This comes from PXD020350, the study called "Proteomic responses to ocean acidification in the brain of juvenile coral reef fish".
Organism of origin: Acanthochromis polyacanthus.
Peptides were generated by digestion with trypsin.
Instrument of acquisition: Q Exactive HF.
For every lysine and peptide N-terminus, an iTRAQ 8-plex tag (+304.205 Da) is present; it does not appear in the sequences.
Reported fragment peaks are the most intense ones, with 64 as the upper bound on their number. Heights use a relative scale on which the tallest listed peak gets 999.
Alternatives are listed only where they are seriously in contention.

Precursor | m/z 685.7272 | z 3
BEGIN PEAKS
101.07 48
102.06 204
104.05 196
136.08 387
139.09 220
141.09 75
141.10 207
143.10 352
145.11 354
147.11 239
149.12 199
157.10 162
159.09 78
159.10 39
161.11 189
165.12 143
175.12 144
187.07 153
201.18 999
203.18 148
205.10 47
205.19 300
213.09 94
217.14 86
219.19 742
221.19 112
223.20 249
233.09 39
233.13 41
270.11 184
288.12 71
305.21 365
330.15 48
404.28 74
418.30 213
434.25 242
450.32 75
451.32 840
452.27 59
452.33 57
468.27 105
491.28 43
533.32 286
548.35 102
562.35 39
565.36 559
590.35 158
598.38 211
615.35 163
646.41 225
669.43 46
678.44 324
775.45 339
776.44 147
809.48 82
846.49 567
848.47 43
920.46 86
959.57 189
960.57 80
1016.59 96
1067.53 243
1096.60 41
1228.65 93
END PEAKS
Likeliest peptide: EVLEALGETMINK
Confidence: confident, 99%
Alternatives: n/a
Modified residues: only the fixed ones; Calculated mass: 2054.1543 Da; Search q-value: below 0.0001; Measured neutral mass: 2054.160 Da; Stretches of unproven order: E8-T9
Annotation:
451.32: y1
846.49: b5
565.36: y2
305.21: cleaved tag
775.45: b4
678.44: y3
533.32: b2
434.25: b1
646.41: b3
102.06: imm(E)
104.05: imm(M)
959.57: b6
270.11: int. GET-H2O
1016.59: b7
809.48: y4
288.12: int. GET
1096.60: y7